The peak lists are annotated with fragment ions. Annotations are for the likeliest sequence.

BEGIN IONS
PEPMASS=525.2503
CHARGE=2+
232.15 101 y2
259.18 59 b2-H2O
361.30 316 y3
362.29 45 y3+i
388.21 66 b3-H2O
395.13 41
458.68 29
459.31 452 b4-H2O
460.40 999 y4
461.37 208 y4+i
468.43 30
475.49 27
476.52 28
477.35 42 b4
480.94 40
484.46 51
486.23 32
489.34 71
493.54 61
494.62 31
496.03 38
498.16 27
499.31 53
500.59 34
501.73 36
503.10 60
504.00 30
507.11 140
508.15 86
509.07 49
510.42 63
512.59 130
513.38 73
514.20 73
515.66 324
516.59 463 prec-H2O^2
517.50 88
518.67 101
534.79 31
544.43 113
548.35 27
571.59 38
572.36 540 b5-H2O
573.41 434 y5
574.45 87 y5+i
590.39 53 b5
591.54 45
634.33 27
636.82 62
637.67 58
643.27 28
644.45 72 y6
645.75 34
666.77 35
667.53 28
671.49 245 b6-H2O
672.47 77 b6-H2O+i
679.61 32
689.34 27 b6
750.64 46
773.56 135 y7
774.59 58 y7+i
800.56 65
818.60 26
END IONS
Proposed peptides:
- EM[Oxidation]EAIVEGR [very high]
Modified residues: oxidation on M2
Elemental formula: C42H72N12O17S
Precursor mass error: +0.1 ppm
Intensity explained: 64%
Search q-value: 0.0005
Species: Selaginella moellendorffii

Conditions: Sample species: Selaginella moellendorffii. Sample details: run type: fraction series; material: green tissue; extract: native protein extract, size exclusion chromatography; fraction: SEC fraction 23. Enzyme used for proteolysis: trypsin. Instrument used: Orbitrap Fusion Lumos. Fragment m/z values are accurate only to about 0.5.